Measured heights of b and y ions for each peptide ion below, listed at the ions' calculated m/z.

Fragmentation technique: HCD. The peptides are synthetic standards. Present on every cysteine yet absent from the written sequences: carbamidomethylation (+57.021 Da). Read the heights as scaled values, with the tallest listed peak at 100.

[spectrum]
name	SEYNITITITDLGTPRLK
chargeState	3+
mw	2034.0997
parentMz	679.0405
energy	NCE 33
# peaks
1) 147.113(24) = y1+
2) 217.082(79) = b2+
3) 260.197(3) = y2+
4) 380.145(12) = b3+
5) 392.756(5) = y7++
6) 494.188(13) = b4+
7) 500.793(6) = y9++
8) 513.351(37) = y4+
9) 557.335(6) = y10++
10) 607.272(12) = b5+
11) 607.859(27) = y11++
12) 614.398(13) = y5+
13) 664.401(22) = y12++
14) 671.420(64) = y6+
15) 714.925(46) = y13++
16) 771.467(22) = y14++
17) 784.504(55) = y7+
18) 828.488(18) = y15++
19) 899.531(36) = y8+
20) 910.020(18) = y16++
21) 1000.579(100) = y9+
22) 1113.663(32) = y10+
23) 1214.710(76) = y11+
24) 1327.794(16) = y12+
25) 1428.842(22) = y13+

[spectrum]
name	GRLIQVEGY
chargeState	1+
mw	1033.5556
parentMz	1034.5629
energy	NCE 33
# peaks
1) 182.081(7) = y1+
2) 214.130(32) = b2+
3) 327.214(19) = b3+
4) 368.145(8) = y3+
5) 440.298(27) = b4+
6) 467.214(7) = y4+
7) 568.357(33) = b5+
8) 595.272(14) = y5+
9) 667.425(14) = b6+
10) 796.468(100) = b7+
11) 853.489(22) = b8+

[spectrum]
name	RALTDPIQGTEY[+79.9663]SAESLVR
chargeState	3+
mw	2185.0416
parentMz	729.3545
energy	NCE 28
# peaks
1) 175.119(24) = y1+
2) 274.187(13) = y2+
3) 327.682(31) = b6++
4) 384.224(3) = b7++
5) 387.271(5) = y3+
6) 442.277(4) = b4+
7) 448.253(4) = b8++
8) 474.303(27) = y4+
9) 476.764(8) = b9++
10) 557.304(85) = b5+
11) 567.247(5) = y9++
12) 603.346(23) = y5+
13) 617.771(5) = y10++
14) 646.282(4) = y11++
15) 654.357(57) = b6+
16) 674.383(18) = y6+
17) 710.311(11) = y12++
18) 761.415(46) = y7+
19) 767.441(100) = b7+
20) 895.500(55) = b8+
21) 952.521(16) = b9+
22) 1004.445(45) = y8+
23) 1133.487(16) = y9+
24) 1234.535(5) = y10+
25) 1291.557(28) = y11+

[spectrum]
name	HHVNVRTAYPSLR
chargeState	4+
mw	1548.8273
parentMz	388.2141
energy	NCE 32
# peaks
1) 138.066(4) = b2++
2) 175.119(52) = y1+
3) 236.648(29) = y4++
4) 275.125(42) = b2+
5) 282.156(6) = b7+++
6) 288.203(22) = y2+
7) 372.207(11) = b6++
8) 374.194(4) = b3+
9) 375.235(86) = y3+
10) 422.730(29) = b7++
11) 458.249(95) = b8++
12) 459.246(12) = b12+++
13) 472.288(100) = y4+
14) 482.272(5) = y8++
15) 488.236(7) = b4+
16) 531.806(5) = y9++
17) 539.781(26) = b9++
18) 588.828(7) = y10++
19) 635.351(3) = y5+
20) 706.388(4) = y6+

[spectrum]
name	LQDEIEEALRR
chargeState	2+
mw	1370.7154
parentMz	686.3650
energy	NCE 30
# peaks
1) 175.119(57) = y1+
2) 242.150(28) = b2+
3) 322.696(3) = y5++
4) 357.177(15) = b3+
5) 387.217(3) = y6++
6) 443.759(27) = y7++
7) 486.219(19) = b4+
8) 508.280(100) = y8++
9) 515.341(21) = y4+
10) 565.794(28) = y9++
11) 599.304(8) = b5+
12) 629.823(23) = y10++
13) 644.384(18) = y5+
14) 728.346(4) = b6+
15) 773.426(14) = y6+
16) 886.510(7) = y7+
17) 1015.553(4) = y8+
18) 1130.580(21) = y9+
19) 1197.611(23) = b10+

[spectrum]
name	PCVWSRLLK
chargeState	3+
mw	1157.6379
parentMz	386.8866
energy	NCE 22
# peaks
1) 147.113(22) = y1+
2) 258.091(18) = b2+
3) 260.197(3) = y2+
4) 308.711(1) = y5++
5) 357.159(6) = b3+
6) 373.281(1) = y3+
7) 393.689(22) = b6++
8) 401.750(12) = y6++
9) 450.231(44) = b7++
10) 451.285(44) = y7++
11) 506.773(26) = b8++
12) 529.382(1) = y4+
13) 531.300(100) = y8++
14) 616.414(8) = y5+
15) 802.493(12) = y6+
16) 899.456(4) = b7+

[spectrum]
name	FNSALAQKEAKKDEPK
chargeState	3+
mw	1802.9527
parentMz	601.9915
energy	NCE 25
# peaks
1) 244.166(36) = y2+
2) 262.119(40) = b2+
3) 349.151(8) = b3+
4) 408.235(8) = y7++
5) 600.833(4) = y10++
6) 636.351(24) = y11++
7) 692.893(28) = y12++
8) 716.383(8) = b13++
9) 728.412(24) = y13++
10) 771.928(100) = y14++
11) 780.904(24) = b14++
12) 828.949(28) = y15++

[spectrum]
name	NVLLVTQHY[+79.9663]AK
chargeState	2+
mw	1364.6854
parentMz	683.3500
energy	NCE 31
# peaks
1) 147.113(18) = y1+
2) 214.119(100) = b2+
3) 218.150(4) = y2+
4) 327.203(93) = b3+
5) 414.176(4) = y6++
6) 440.287(28) = b4+
7) 461.180(18) = y3+
8) 463.710(15) = y7++
9) 520.252(19) = y8++
10) 539.355(5) = b5+
11) 576.794(57) = y9++
12) 598.238(35) = y4+
13) 626.328(9) = y10++
14) 640.403(1) = b6+
15) 726.297(2) = y5+
16) 827.345(85) = y6+
17) 926.413(84) = y7+
18) 1039.497(82) = y8+
19) 1148.550(4) = b9+
20) 1152.581(65) = y9+
21) 1219.587(4) = b10+

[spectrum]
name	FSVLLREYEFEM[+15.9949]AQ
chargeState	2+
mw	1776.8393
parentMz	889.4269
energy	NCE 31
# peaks
1) 147.076(62) = y1+
2) 218.114(58) = y2+
3) 235.108(19) = b2+
4) 334.176(14) = b3+
5) 365.149(28) = y3+
6) 447.260(7) = b4+
7) 494.192(5) = y4+
8) 569.301(8) = b9++
9) 641.260(7) = y5+
10) 642.835(10) = b10++
11) 707.356(8) = b11++
12) 716.445(22) = b6+
13) 845.488(23) = b7+
14) 1008.551(36) = b8+
15) 1137.594(100) = b9+
16) 1218.510(7) = y9+
17) 1284.662(44) = b10+
18) 1331.594(5) = y10+
19) 1413.705(74) = b11+
20) 1560.740(17) = b12+
21) 1631.777(8) = b13+

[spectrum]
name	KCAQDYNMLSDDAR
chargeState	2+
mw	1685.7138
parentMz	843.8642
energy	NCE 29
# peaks
1) 175.119(13) = y1+
2) 246.156(100) = y2+
3) 289.133(20) = b2+
4) 360.170(3) = b3+
5) 361.183(23) = y3+
6) 476.210(10) = y4+
7) 488.229(3) = b4+
8) 563.242(33) = y5+
9) 603.255(30) = b5+
10) 676.326(20) = y6+
11) 766.319(3) = b6+
12) 779.817(13) = y13++
13) 807.367(27) = y7+
14) 880.362(3) = b7+
15) 921.409(37) = y8+
16) 1011.402(3) = b8+
17) 1084.473(53) = y9+
18) 1124.486(10) = b9+
19) 1199.500(47) = y10+
20) 1326.545(3) = b11+
21) 1327.558(27) = y11+
22) 1398.595(63) = y12+
23) 1441.572(27) = b12+
24) 1558.626(33) = y13+

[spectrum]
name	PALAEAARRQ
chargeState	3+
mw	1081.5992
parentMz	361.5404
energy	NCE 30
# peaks
1) 147.076(2) = y1+
2) 169.097(12) = b2+
3) 282.181(1) = b3+
4) 301.180(10) = y5++
5) 303.178(2) = y2+
6) 353.218(1) = b4+
7) 365.701(3) = y6++
8) 401.220(15) = y7++
9) 457.762(51) = y8++
10) 493.281(100) = y9++
11) 801.433(2) = y7+

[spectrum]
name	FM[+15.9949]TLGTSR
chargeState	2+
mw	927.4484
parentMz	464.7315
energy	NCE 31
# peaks
1) 175.119(6) = y1+
2) 262.151(3) = y2+
3) 267.156(1) = y5++
4) 295.111(22) = b2+
5) 363.199(4) = y3+
6) 391.197(2) = y7++
7) 396.159(7) = b3+
8) 420.220(45) = y4+
9) 533.304(32) = y5+
10) 634.352(100) = y6+
11) 781.387(7) = y7+

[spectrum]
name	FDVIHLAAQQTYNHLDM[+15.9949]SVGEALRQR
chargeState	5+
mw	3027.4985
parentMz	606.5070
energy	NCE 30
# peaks
1) 175.119(17) = y1+
2) 215.138(5) = y5+++
3) 263.103(78) = b2+
4) 303.178(3) = y2+
5) 306.661(14) = b5++
6) 310.182(3) = y8+++
7) 322.204(22) = y5++
8) 362.171(22) = b3+
9) 363.203(5) = b6++
10) 398.721(8) = b7++
11) 415.236(19) = y7++
12) 434.240(10) = b8++
13) 464.770(5) = y8++
14) 475.255(2) = b4+
15) 498.269(8) = b9++
16) 508.286(22) = y9++
17) 509.928(32) = y13+++
18) 547.942(25) = y14+++
19) 562.298(3) = b10++
20) 581.803(25) = y10++
21) 602.297(32) = y15+++
22) 612.314(41) = b5+
23) 635.979(76) = y16+++
24) 639.317(100) = y11++
25) 678.666(31) = y17+++
26) 694.354(39) = b12++
27) 695.859(54) = y12++
28) 721.352(80) = y18+++
29) 725.398(29) = b6+
30) 734.021(8) = b19+++
31) 745.031(22) = y19+++
32) 764.388(49) = y13++
33) 768.710(31) = y20+++
34) 796.435(49) = b7+
35) 806.405(19) = y21+++
36) 821.410(32) = y14++
37) 852.091(19) = y22+++
38) 867.472(39) = b8+
39) 902.942(20) = y15++
40) 953.465(17) = y16++
41) 995.531(15) = b9+
42) 1017.495(14) = y17++

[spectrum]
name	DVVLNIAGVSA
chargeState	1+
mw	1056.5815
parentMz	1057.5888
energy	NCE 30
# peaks
1) 177.087(4) = y2+
2) 215.103(34) = b2+
3) 314.171(100) = b3+
4) 427.255(46) = b4+
5) 541.298(62) = b5+
6) 654.382(72) = b6+
7) 725.419(11) = b7+
8) 782.441(23) = b8+
9) 881.509(11) = b9+